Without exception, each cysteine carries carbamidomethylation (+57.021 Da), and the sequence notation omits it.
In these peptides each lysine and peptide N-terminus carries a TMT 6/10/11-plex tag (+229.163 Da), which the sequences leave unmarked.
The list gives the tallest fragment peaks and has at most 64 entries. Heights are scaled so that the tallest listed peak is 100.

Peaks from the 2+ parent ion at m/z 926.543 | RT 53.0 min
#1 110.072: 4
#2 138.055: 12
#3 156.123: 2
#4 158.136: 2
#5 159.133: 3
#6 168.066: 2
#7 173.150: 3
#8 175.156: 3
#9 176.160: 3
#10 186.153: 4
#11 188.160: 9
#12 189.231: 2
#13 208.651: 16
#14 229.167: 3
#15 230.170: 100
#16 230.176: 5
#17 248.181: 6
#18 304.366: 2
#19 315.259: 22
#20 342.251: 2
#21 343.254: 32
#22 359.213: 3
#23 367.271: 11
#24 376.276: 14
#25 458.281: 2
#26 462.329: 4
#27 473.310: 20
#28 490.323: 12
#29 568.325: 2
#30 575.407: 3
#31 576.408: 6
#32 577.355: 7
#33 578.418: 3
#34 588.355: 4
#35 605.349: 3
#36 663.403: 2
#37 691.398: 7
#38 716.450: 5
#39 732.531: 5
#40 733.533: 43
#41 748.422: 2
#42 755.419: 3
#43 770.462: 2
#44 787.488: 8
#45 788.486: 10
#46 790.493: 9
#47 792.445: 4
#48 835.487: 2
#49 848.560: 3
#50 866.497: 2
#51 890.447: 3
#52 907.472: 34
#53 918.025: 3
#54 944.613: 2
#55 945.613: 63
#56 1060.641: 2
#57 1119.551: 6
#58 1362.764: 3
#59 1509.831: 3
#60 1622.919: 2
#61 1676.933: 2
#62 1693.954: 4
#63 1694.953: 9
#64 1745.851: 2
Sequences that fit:
1. IFSNTDPDKK | secure, 99%
Mods: only the fixed ones
Formula: C75[13C]12H141N16[15N]3O24
Share of listed intensity explained: 64%
Cleavages seen: 9 of 9
Source protein: Endoribonuclease LACTB2 (LACTB2, Q53H82)
Protein positions: 274-283
Species: Homo sapiens
Assigned peaks:
#1 110.072: 4 = none
#2 138.055: 12 = none
#3 156.123: 2 = none
#4 158.136: 2 = none
#5 159.133: 3 = none
#6 168.066: 2 = none
#7 173.150: 3 = none
#8 175.156: 3 = none
#9 176.160: 3 = none
#10 186.153: 4 = none
#11 188.160: 9 = none
#12 189.231: 2 = none
#13 208.651: 16 = none
#14 229.167: 3 = none
#15 230.170: 100 = cleaved tag
#16 230.176: 5 = none
#17 248.181: 6 = none
#18 304.366: 2 = none
#19 315.259: 22 = a1
#20 342.251: 2 = none
#21 343.254: 32 = b1
#22 359.213: 3 = none
#23 367.271: 11 = none
#24 376.276: 14 = y1
#25 458.281: 2 = none
#26 462.329: 4 = a2
#27 473.310: 20 = none
#28 490.323: 12 = b2
#29 568.325: 2 = none
#30 575.407: 3 = none
#31 576.408: 6 = none
#32 577.355: 7 = b3
#33 578.418: 3 = none
#34 588.355: 4 = none
#35 605.349: 3 = none
#36 663.403: 2 = a4
#37 691.398: 7 = b4
#38 716.450: 5 = none
#39 732.531: 5 = none
#40 733.533: 43 = y2
#41 748.422: 2 = none
#42 755.419: 3 = y9(2+)
#43 770.462: 2 = none
#44 787.488: 8 = none
#45 788.486: 10 = none
#46 790.493: 9 = none
#47 792.445: 4 = b5
#48 835.487: 2 = none
#49 848.560: 3 = y3
#50 866.497: 2 = none
#51 890.447: 3 = b6-NH3
#52 907.472: 34 = b6
#53 918.025: 3 = p-NH3(2+)
#54 944.613: 2 = none
#55 945.613: 63 = y4
#56 1060.641: 2 = y5
#57 1119.551: 6 = b8
#58 1362.764: 3 = y8
#59 1509.831: 3 = y9
#60 1622.919: 2 = none
#61 1676.933: 2 = none
#62 1693.954: 4 = none
#63 1694.953: 9 = none
#64 1745.851: 2 = none

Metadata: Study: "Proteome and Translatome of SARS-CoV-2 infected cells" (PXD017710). Organism: Homo sapiens. Digestion of the proteins employed trypsin. Note that the data were acquired on Q Exactive HF with HCD fragmentation.